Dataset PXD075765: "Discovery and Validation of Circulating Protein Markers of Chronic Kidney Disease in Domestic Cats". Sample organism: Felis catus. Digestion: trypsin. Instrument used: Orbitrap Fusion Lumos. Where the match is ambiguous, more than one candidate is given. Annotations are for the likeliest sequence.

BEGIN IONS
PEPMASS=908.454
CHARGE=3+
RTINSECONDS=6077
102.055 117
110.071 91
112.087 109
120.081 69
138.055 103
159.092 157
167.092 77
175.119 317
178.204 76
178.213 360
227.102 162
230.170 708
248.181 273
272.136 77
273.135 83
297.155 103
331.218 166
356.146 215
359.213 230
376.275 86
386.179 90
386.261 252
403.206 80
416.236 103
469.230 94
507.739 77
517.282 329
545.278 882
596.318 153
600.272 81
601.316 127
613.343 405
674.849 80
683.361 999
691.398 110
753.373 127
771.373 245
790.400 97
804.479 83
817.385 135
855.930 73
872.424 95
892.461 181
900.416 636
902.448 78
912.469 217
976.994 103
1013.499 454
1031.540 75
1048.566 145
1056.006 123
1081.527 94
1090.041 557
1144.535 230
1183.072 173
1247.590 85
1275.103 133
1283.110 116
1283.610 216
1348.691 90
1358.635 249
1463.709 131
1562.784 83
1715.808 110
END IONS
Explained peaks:
- y1 +R, 175.119
- y3 +NN, 403.206
- y5 +PL, 613.343
- y11++, 683.361
- y14++ +MVD, 855.930
- y15++ +L, 912.469
- y16++ +E, 976.994
- y18++ +PE, 1090.041
- y20++ +GE, 1183.072
- b1 +(tmt)-E, 359.213
- b2 +G, 416.236
- b3 +E, 545.278
- b5 +PE, 771.373
- b6 +E, 900.416
- b7 +L, 1013.499
- b8 +M, 1144.535
- b10 +VD, 1358.635
- b16++, 1056.006
- y2-NH3, 272.136
- y3-NH3, 386.179
- y5-NH3, 596.318
- y8-NH3, 892.461
- y9-NH3, 1048.566
- y11-NH3, 1348.691
- y11-NH3++, 674.849
- y12-NH3, 1463.709
- y13-NH3, 1562.784
- y18-NH3++, 1081.527
- a1, 331.218
- a3, 517.282
- a6, 872.424
- parent-H2O+++, 902.448
- EP internal, 227.102
- PAQ internal, 297.155
- EPE internal, 356.146
- PEEL internal, 469.230
- PEELM internal, 600.272
- E immonium, 102.055
- R-NH3 immonium, 112.087
- W immonium, 159.092
- cleaved tag, 230.170
Likeliest peptide: (tmt)-EGEPEELMVDNWRPAQPLNNR [almost certain, 99%]
Calculated mass: 2722.3336 Da; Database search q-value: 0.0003; Protein match: Carbonic anhydrase (CA2, A0ABI7XXQ5); Residues: 236-256; Organism: Felis catus; Precursor neutral mass: 2722.340 Da